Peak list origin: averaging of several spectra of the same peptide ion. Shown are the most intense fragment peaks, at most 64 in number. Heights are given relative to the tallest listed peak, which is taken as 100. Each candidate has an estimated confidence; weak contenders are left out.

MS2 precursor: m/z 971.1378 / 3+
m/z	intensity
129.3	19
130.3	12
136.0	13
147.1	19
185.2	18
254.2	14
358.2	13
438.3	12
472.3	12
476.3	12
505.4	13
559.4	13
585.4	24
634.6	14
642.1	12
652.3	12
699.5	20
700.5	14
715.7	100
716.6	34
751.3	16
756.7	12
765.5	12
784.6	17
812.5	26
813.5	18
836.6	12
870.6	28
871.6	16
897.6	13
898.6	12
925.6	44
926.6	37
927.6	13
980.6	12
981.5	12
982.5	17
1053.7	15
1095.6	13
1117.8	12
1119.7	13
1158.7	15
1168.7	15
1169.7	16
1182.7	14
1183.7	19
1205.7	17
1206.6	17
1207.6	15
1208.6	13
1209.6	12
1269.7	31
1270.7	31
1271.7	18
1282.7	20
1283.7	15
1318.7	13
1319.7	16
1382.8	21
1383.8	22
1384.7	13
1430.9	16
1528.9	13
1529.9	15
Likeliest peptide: RDEAINLLGADN[+0.9840]FVISSDTQQM[+15.9949]ESLK
Confidence in the match: 95%
Formula: C122H199N33O47S
Calculated monoisotopic mass: 2910.3917 Da
Backbone bonds with an ion: 17 of 25
Order taken from the database: R1-A4, N12-F13, T19-Q20, Q21-M22, E23-L25
Identified fragments:
129.3	19	?
130.3	12	?
136.0	13	?
147.1	19	y1
185.2	18	?
254.2	14	b2-H2O
358.2	13	?
438.3	12	?
472.3	12	b4
476.3	12	y4
505.4	13	?
559.4	13	?
585.4	24	b5
634.6	14	?
642.1	12	?
652.3	12	?
699.5	20	b6
700.5	14	?
715.7	100	b13^2+
716.6	34	?
751.3	16	y6
756.7	12	b14-H2O^2+
765.5	12	b14^2+
784.6	17	?
812.5	26	b7
813.5	18	?
836.6	12	?
870.6	28	?
871.6	16	?
897.6	13	a8
898.6	12	?
925.6	44	b8
926.6	37	?
927.6	13	?
980.6	12	y8
981.5	12	?
982.5	17	b9
1053.7	15	b10
1095.6	13	y9
1117.8	12	?
1119.7	13	?
1158.7	15	?
1168.7	15	b11
1169.7	16	?
1182.7	14	y10
1183.7	19	?
1205.7	17	?
1206.6	17	?
1207.6	15	?
1208.6	13	?
1209.6	12	?
1269.7	31	y11
1270.7	31	?
1271.7	18	?
1282.7	20	?
1283.7	15	?
1318.7	13	?
1319.7	16	?
1382.8	21	y12
1383.8	22	?
1384.7	13	?
1430.9	16	b13
1528.9	13	?
1529.9	15	b14

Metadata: Species: Zea mays. Precursor fragmentation: HCD. Expect fragment mass errors of up to 0.5 m/z.